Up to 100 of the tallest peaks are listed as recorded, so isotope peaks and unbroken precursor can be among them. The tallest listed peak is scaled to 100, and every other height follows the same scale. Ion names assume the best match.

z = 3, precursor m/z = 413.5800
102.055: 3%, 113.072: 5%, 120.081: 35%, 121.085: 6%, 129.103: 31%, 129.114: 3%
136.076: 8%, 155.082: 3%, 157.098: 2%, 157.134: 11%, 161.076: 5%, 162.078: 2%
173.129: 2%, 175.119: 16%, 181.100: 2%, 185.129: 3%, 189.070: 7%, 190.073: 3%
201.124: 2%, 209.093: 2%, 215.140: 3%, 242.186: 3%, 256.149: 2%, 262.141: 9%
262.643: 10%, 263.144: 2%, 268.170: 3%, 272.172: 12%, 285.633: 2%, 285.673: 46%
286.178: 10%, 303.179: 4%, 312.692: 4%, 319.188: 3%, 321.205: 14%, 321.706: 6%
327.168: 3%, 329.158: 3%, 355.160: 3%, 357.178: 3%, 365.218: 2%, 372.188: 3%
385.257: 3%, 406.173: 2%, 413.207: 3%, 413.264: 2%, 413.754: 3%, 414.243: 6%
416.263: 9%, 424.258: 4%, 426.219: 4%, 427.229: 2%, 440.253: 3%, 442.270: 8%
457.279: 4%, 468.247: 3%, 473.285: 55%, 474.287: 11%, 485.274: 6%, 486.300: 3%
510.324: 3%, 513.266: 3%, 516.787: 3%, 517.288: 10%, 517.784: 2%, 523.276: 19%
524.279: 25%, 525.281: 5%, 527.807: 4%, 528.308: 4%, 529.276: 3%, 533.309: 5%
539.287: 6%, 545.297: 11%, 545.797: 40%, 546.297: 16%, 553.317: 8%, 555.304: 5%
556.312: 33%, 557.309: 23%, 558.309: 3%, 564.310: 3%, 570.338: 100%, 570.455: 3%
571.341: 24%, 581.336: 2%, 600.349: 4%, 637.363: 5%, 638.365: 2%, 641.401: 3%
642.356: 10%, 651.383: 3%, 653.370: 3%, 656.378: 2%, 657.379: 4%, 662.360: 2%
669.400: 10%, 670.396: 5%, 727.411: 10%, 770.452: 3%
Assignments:
mz,ion
102.06,imm. E
129.11,imm. R
155.08,internal PG
157.13,a2
175.12,y1
185.13,b2
242.19,internal LK
285.67,y5^2
303.18,y2
357.18,internal ENL
372.19,internal KEN
416.26,y3
424.26,b4-18
442.27,b4
473.29,y4
474.29,y4 13C
485.27,internal LKEN
527.81,y9^2
528.31,y9^2 13C
539.29,b5-17
553.32,y5-17
556.31,b5
570.34,y5
571.34,y5 13C
641.40,a6
651.38,b6-18
669.40,b6
Sequence: ALKENLPGLQR
Confidence: confident, 99%
Molecular formula: C54H95N17O16 | Calculated mass: 1237.7143 Da | Precursor mass error: +3.1 ppm | Intensity explained: 45%

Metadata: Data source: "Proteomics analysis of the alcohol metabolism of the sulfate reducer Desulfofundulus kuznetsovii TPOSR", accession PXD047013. The sample is from Desulfofundulus sp. TPOSR. Enzyme: trypsin. Fragmentation was carried out by HCD, with Orbitrap Exploris 480 as the instrument.